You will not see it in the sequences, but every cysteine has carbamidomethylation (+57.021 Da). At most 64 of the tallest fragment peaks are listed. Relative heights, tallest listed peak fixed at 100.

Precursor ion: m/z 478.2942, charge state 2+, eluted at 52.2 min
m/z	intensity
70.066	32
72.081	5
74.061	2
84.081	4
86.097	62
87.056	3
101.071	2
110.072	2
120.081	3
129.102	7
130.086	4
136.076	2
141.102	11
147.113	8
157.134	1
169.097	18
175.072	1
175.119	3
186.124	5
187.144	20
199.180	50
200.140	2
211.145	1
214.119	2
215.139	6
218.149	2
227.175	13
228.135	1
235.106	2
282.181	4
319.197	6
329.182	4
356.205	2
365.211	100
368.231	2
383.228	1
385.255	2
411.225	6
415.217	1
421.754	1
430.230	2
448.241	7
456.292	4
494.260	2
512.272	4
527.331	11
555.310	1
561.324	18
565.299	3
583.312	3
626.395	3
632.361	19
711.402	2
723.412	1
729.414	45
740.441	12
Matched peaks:
70.066 imm P
74.061 imm T
84.081 imm K-NH3
86.097 imm L/I
129.102 y1-H2O
130.086 y1-NH3
141.102 internal PA-CO
147.113 y1
169.097 internal PA
199.180 a2
200.140 y2-H2O
211.145 internal LP
218.149 y2
227.175 b2
282.181 internal LPA
319.197 y3
356.205 y7-H2O²⁺
365.211 y7²⁺
411.225 internal PAIE
415.217 internal AIET
421.754 y8²⁺
430.230 y4-H2O
448.241 y4
512.272 internal PAIET
561.324 y5
583.312 internal PAIETA
632.361 y6
711.402 y7-H2O
729.414 y7
First choice: LLPAIETAK - firm, 99%
PTMs: none | Calculated monoisotopic mass: 954.5750 Da | Precursor error: -1.2 ppm | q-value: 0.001 | Precursor neutral mass: 954.574 Da | Order taken from the database: none
Likely interfering peptide: TLNVAAPLR (2+), giving y1 175.119, b2 215.139, b3 329.182, y3 385.255, y4 456.292, y5 527.331, y6 626.395, y7 740.441

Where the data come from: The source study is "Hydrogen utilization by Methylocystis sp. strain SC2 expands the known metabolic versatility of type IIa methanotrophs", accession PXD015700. The sample was prepared from Methylocystis hydrogenophila. The sample: strain: SC2; material: cells. Proteolysis: trypsin. Tandem mass spectra were obtained on Q Exactive.